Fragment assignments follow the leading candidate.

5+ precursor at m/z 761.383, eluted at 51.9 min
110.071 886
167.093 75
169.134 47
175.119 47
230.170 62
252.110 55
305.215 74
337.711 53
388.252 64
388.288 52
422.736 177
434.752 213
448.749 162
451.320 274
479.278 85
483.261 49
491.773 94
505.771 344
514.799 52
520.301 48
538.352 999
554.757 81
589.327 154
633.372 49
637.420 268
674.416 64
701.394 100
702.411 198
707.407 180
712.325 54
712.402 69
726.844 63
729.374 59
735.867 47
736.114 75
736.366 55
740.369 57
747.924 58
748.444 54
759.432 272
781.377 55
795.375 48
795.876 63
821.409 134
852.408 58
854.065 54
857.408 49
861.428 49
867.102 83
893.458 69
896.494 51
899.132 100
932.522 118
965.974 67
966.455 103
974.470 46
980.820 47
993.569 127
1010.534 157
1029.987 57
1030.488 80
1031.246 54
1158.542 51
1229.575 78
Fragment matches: 451.320 is y1 +K(+304.21); 538.352 is y2 +S; 637.420 is y3 +V; 993.569 is y7; 899.132 is y21³⁺; 520.301 is b2 +(+304.21)-TN; 857.408 is b5 +S(+79.97)IG; 554.757 is b7²⁺ +HN; 854.065 is b19³⁺; 589.327 is b3-H3PO4; 702.411 is b4-H3PO4; 759.432 is b5-H3PO4; 896.494 is b6-H3PO4; 448.749 is b6-H3PO4²⁺; 1010.534 is b7-H3PO4; 505.771 is b7-H3PO4²⁺; 252.110 is int(HN); 110.071 is immonium H; 305.215 is whole tag
What it could be:
1) (+304.21)-TNS(+79.97)IGHNPPHWGAERPFYNHLGGNQVSK(+304.21) 70%
2) (+304.21)-T(+79.97)NSIGHNPPHWGAERPFYNHLGGNQVSK(+304.21) 20%
Localization is not certain.
Protein match: Adenylate cyclase type 5 (ADCY5, O95622)
Residues: 664-691
Taxon: Homo sapiens
Observed mass: 3801.879 Da

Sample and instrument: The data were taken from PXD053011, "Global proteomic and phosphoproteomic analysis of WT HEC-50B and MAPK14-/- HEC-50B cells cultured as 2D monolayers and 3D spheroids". The specimen is from Homo sapiens. The enzyme used for digestion was trypsin. Instrument: Orbitrap Exploris 480, HCD.